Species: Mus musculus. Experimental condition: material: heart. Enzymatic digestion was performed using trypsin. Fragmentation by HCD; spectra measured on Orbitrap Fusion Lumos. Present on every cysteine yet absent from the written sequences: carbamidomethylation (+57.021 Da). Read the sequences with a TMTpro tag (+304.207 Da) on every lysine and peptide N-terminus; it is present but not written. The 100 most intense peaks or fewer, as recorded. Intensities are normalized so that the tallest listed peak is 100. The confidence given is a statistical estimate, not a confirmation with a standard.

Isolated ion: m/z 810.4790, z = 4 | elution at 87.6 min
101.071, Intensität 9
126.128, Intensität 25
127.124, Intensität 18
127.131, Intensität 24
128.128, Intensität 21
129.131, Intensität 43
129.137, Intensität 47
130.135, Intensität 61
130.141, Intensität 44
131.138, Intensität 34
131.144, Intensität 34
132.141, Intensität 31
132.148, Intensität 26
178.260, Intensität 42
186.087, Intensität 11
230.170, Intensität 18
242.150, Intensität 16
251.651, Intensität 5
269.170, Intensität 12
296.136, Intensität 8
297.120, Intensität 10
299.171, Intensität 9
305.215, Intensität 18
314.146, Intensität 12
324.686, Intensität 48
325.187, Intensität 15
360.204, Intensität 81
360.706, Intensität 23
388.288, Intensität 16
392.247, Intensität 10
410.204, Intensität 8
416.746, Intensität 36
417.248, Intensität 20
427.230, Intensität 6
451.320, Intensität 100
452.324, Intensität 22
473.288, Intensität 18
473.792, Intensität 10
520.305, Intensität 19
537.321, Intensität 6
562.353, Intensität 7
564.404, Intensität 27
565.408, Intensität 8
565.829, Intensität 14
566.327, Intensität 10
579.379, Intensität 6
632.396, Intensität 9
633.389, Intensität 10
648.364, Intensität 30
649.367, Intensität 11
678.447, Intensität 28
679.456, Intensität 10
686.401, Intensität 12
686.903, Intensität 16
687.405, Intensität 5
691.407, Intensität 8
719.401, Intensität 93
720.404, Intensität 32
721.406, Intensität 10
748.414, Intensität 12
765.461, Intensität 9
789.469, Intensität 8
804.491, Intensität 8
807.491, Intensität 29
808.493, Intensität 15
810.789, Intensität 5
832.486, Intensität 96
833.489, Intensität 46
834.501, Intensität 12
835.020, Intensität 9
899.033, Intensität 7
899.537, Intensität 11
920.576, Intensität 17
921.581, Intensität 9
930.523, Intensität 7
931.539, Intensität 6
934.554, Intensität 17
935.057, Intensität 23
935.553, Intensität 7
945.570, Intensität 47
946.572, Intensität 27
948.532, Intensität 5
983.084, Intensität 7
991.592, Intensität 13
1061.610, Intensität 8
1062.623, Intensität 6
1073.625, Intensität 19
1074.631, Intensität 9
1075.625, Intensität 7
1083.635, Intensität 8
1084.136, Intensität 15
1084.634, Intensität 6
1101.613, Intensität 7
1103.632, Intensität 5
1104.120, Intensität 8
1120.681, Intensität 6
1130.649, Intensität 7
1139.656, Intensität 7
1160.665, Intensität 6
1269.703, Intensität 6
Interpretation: SQQALLQGQLAEKDSLIENLK
Certainty: 99%
PTMs: only the fixed ones; Bond coverage: 16 of 20; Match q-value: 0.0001; Taxon: Mus musculus
Marked peaks: 101.071 imm(Q), 126.128 reporter ion, 127.124 reporter ion, 127.131 reporter ion, 128.128 reporter ion, 129.131 reporter ion, 129.137 reporter ion, 130.135 reporter ion, 130.141 reporter ion, 131.138 reporter ion, 131.144 reporter ion, 132.141 reporter ion, 132.148 reporter ion, 186.087 internal QG, 242.150 internal LQ, 299.171 internal LQG, 305.215 intact tag, 314.146 internal QGQ, 392.247 b(1), 427.230 internal LQGQ, 451.320 y(1), 452.324 y(1) 13C, 520.305 b(2), 562.353 internal EK, 564.404 y(2), 565.408 y(2) 13C, 633.389 internal AEK, 648.364 b(3), 649.367 b(3) 13C, 678.447 y(3), 679.456 y(3) 13C, 691.407 a(4), 719.401 b(4), 720.404 b(4) 13C, 721.406 b(4) 13C2, 748.414 internal AEKD, 804.491 a(5), 807.491 y(4), 808.493 y(4) 13C, 832.486 b(5), 833.489 b(5) 13C, 899.033 y(10)++, 899.537 y(10)++ 13C, 920.576 y(5), 921.581 y(5) 13C, 934.554 y(11)++, 935.057 y(11)++ 13C, 935.553 y(11)++ 13C2, 945.570 b(6), 946.572 b(6) 13C, 1073.625 b(7), 1074.631 b(7) 13C, 1075.625 b(7) 13C2, 1083.635 y(14)++, 1084.136 y(14)++ 13C, 1084.634 y(14)++ 13C2, 1120.681 y(7), 1130.649 b(8)